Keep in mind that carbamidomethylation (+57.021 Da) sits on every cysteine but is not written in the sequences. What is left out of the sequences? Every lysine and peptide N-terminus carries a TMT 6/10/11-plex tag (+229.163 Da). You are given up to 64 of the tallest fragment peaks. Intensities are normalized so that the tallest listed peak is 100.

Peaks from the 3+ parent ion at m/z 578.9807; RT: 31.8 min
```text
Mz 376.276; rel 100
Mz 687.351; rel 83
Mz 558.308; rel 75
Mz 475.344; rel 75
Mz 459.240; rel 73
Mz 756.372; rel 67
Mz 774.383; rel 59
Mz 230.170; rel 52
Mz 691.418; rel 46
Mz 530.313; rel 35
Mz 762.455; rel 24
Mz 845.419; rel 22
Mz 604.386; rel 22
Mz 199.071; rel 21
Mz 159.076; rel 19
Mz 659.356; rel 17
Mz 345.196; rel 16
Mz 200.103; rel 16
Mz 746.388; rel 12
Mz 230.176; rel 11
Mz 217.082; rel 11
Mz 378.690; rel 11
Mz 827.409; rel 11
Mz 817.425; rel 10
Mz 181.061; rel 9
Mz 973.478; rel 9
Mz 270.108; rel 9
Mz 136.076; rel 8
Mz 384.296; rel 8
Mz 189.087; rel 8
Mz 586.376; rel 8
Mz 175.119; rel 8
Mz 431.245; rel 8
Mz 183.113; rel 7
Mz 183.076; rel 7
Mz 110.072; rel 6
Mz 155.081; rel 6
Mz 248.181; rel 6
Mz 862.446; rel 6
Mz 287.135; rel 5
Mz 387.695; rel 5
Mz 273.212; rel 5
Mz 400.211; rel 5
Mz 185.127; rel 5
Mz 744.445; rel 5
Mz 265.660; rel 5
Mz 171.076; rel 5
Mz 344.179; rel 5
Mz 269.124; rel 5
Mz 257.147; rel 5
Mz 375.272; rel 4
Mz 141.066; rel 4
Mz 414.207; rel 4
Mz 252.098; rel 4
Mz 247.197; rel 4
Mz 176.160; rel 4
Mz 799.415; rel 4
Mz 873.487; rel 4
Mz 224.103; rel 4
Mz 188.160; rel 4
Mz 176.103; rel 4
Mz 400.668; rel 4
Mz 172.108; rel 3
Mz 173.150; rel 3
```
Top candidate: DNVESAQASEVK [very strong]
Mods: only the fixed ones | Elemental formula: C67[13C]8H125N17[15N]2O27 | Precursor error: +0.1 ppm | Matched intensity: 83% | Protein: Cadherin-17 (CDH17, Q12864) | Taxon: Homo sapiens | Observed mass: 1733.920 Da
Labelled peaks: 376.276 = y1; 475.344 = y2; 604.386 = y3; 691.418 = y4; 762.455 = y5; 345.196 = b1; 459.240 = b2; 558.308 = b3; 687.351 = b4; 774.383 = b5; 845.419 = b6; 973.478 = b7; 586.376 = y3-H2O; 744.445 = y5-H2O; 873.487 = y6-NH3; 756.372 = b5-H2O; 827.409 = b6-H2O; 431.245 = a2; 530.313 = a3; 659.356 = a4; 746.388 = a5; 817.425 = a6; 141.066 = internal-SA-H2O; 159.076 = internal-SA; 172.108 = internal-AQ-CO; 189.087 = internal-ES-CO; 199.071 = internal-ES-H2O; 200.103 = internal-AQ; 217.082 = internal-ES; 269.124 = internal-SAQ-H2O; 287.135 = internal-SAQ; 230.170 = whole tag

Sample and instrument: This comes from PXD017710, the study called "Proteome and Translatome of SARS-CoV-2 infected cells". The sample was sourced from Homo sapiens. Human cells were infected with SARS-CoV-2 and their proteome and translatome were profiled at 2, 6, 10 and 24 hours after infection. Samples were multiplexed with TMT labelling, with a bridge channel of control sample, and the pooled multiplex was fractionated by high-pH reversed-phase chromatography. Sample details: run type: fraction series; material: cells; fraction: 1. Protease used: trypsin. Instrument: Q Exactive HF (fragmentation by HCD).